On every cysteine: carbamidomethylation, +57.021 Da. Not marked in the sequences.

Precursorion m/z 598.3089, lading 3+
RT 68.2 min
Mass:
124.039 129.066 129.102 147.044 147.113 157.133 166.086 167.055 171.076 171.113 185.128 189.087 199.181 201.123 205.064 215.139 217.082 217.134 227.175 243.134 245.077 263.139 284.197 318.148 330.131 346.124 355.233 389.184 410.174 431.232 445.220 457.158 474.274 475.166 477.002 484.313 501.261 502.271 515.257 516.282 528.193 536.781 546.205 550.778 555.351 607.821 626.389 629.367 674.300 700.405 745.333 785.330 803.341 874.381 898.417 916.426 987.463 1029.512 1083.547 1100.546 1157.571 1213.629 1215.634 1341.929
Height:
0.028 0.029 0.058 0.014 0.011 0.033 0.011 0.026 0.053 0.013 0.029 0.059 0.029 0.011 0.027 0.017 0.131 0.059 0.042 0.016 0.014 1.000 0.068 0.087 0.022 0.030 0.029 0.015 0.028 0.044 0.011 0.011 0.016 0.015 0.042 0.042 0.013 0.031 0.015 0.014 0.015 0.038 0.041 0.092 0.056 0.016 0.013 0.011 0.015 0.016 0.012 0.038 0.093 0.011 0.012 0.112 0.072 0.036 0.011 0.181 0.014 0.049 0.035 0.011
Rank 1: TDEEAKELLALLGM(+15.99)PF 99%
Modifications: oxidation on M14
Precursor mass error: +4.7 ppm
Bond coverage: 13 of 15
Protein: Large ribosomal subunit protein uL5 (rplE, L7VVJ5)
Protein's organism: Thermoclostridium stercorarium
Precursor neutral mass: 1791.905 Da
Stretches of unproven order: T1-D2, L12-G13
Fragment assignments:
* 166.086 = y1
* 263.139 = y2
* 410.174 = y3
* 217.082 = b2
* 346.124 = b3
* 475.166 = b4
* 546.205 = b5
* 674.300 = b6
* 803.341 = b7
* 916.426 = b8
* 1029.512 = b9
* 515.257 = b9++
* 1100.546 = b10
* 550.778 = b10++
* 1213.629 = b11
* 516.282 = y5-CH4SO
* 629.367 = y6-CH4SO
* 700.405 = y7-CH4SO
* 457.158 = b4-H2O
* 528.193 = b5-H2O
* 785.330 = b7-H2O
* 898.417 = b8-H2O
* 189.087 = a2
* 157.133 = int LA-CO
* 171.113 = int LG
* 185.128 = int LA
* 199.181 = int LL-CO
* 205.064 = int GM(+15.99)
* 215.139 = int EL-CO
* 227.175 = int LL
* 243.134 = int EL
* 245.077 = int DE
* 284.197 = int LLG
* 318.148 = int LGM(+15.99)
* 330.131 = int EEA
* 355.233 = int ALLG
* 431.232 = int LLGM(+15.99)
* 484.313 = int KELL

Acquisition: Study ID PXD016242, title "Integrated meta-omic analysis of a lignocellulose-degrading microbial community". For digestion, trypsin was used. Spectra from Q Exactive, fragmentation method HCD.